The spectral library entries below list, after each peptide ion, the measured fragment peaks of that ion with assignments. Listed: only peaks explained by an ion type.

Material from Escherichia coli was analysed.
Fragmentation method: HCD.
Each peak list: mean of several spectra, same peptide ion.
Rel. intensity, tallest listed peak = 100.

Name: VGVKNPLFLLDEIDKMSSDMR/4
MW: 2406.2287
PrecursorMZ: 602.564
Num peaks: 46
175.12 14 y1
183.15 9 internal-PL-CO
199.18 11 internal-LL-CO
211.14 7 internal-PL
217.08 7 internal-DE-CO
227.18 5 internal-LL
244.13 7 internal-DK
245.08 18 internal-DE
289.67 31 b6-NH3++
298.18 14 b6++
306.16 100 y2
325.19 4 internal-NPL
358.21 5 internal-PLF
384.26 4 b4
399.24 6 internal-GVKN
427.70 5 y7++
428.26 5 b8++
473.19 4 internal-DEID
480.29 9 b5-H2O
481.28 5 b5-NH3
485.21 5 y8++
489.27 4 internal-FLLD
498.30 67 b5
508.22 6 y4
541.75 7 y9++
578.33 4 b6-NH3
595.25 28 y5
595.36 15 b6
597.27 7 y10-H2O++
606.27 12 y10++
663.79 31 y11++
690.43 4 b7-H2O
691.42 4 b7-NH3
708.44 26 b7
720.33 40 y12++
726.29 35 y6
776.87 24 y13++
850.41 35 y14++
854.39 27 y7
955.47 5 y16++
968.60 8 b9
969.41 42 y8
1082.50 16 y9
1211.54 9 y10
1326.56 18 y11
1439.65 10 y12
ID confidence: 0.99

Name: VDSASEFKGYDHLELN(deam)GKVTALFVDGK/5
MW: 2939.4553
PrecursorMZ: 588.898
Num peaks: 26
203.07 15 internal-DS
204.13 89 y2
215.10 45 b2
286.18 10 internal-TAL
301.15 13 y3-H2O
319.16 41 y3
418.23 27 y4
565.30 62 y5
567.83 18 y11++
625.34 26 y12++
678.38 55 y6
681.88 17 y13++
693.02 12 y19+++
693.36 17 y19+++ M+1
735.73 11 y20+++
749.42 55 y7
784.75 12 y21+++
802.95 11 y15++
832.45 11 y8-H2O
850.47 100 y8
856.77 15 y23+++
880.45 11 y24+++
949.53 34 y9
1039.04 12 y19++
1039.53 14 y19++ M+1
1249.67 10 y12
ID confidence: 0.99

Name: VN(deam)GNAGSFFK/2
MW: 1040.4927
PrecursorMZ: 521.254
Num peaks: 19
120.08 100 imm(F)
129.10 93 y1-H2O
130.09 29 y1-NH3
147.11 53 y1
187.11 17 a2
215.10 16 b2
287.10 15 internal-N(deam)GN
294.18 32 y2
330.14 8 internal-NAGS
358.14 9 internal-N(deam)GNA
441.25 17 y3
528.28 14 y4
585.30 35 y5
656.34 22 y6
770.38 13 y7
827.40 26 y8
924.42 18 y9-H2O
925.41 19 y9-NH3
942.43 77 y9
ID confidence: 0.99